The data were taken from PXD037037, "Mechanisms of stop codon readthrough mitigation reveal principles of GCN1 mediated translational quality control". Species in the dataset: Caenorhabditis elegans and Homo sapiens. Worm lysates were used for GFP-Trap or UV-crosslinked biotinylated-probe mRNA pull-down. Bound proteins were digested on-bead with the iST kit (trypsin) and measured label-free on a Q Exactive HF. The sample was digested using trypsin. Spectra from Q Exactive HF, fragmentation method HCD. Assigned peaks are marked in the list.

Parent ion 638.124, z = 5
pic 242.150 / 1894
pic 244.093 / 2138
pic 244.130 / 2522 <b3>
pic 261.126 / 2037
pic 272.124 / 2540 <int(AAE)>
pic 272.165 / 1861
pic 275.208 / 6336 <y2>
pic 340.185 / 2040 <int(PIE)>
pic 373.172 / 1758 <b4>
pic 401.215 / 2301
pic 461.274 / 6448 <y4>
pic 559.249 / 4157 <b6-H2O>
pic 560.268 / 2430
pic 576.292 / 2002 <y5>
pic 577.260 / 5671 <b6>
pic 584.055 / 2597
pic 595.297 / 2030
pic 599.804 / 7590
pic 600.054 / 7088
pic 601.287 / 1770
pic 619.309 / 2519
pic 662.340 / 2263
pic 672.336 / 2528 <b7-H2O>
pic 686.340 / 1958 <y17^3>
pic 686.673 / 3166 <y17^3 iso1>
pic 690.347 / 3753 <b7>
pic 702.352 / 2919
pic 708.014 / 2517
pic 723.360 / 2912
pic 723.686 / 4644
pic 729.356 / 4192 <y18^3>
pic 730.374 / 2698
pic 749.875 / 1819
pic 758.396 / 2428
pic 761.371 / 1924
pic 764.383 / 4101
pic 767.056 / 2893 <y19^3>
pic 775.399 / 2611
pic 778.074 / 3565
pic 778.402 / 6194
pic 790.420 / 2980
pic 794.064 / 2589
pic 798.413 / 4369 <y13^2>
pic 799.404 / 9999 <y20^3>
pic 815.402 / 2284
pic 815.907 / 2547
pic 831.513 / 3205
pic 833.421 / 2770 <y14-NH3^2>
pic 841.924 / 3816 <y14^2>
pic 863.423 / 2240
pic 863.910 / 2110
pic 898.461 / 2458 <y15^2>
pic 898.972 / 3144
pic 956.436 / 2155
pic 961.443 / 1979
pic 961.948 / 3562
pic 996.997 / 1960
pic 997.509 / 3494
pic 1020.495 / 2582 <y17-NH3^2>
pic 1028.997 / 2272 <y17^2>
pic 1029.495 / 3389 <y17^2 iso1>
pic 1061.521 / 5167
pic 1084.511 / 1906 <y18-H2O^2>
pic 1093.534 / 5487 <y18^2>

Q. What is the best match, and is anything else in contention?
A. TAAEFGLTPIENM[Oxidation]LSHQLERNEIDGEKK
Estimated confidence: 0.99
Close rivals: none

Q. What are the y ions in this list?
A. y2, y4, y5, y13, y14, y15, y17, y18, y19 and y20.

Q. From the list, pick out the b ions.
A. b3, b4, b6 and b7.

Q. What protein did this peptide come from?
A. Peptidase M24 domain-containing protein (CELE_W08E12.7, Q9N5B3, Caenorhabditis elegans), residues 184 to 211.